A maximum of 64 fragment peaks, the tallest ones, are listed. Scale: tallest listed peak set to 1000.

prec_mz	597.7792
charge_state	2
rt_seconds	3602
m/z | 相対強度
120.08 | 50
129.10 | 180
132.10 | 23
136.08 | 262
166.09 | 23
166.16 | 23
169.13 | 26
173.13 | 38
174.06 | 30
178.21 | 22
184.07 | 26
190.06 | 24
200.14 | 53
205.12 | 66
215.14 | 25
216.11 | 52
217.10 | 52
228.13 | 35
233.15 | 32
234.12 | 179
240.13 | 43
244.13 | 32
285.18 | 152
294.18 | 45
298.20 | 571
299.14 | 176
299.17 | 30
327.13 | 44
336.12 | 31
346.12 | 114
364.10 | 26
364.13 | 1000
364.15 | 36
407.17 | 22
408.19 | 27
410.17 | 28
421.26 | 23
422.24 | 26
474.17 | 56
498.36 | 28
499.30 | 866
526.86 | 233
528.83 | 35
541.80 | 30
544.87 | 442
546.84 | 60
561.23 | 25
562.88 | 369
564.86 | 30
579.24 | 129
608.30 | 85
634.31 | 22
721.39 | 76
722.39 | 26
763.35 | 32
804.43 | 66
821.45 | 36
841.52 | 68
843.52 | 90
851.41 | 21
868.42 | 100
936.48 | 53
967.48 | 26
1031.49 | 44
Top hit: YYM(ox)IGEQKF
Assignment confidence: high
Modifications: oxidation on M3 | Molecular formula: C56H79N11O16S | Calculated mass: 1193.5427 Da | Precursor mass error: +1.0 ppm | Explained intensity: 17% | Observed mass: 1193.544 Da | Order not shown by the fragments: G5-E6
Identified fragments:
120.08  immonium F
136.08  immonium Y
166.09  y1
294.18  y2
299.14  a2
327.13  b2
410.17  b3-CH4SO
422.24  y3
474.17  b3
608.30  y5
721.39  y6
804.43  y7-CH4SO
868.42  y7
967.48  y8-CH4SO
1031.49  y8

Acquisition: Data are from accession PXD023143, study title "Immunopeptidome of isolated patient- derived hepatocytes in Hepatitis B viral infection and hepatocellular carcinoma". In terms of species, the sample is from Homo sapiens. Conditions of this sample: extract: HLA-I bound peptides (immunoprecipitation). A protease was not used on the sample before the peptides were measured. Peptides were fragmented with HCD and the spectra were recorded on Orbitrap Fusion Lumos.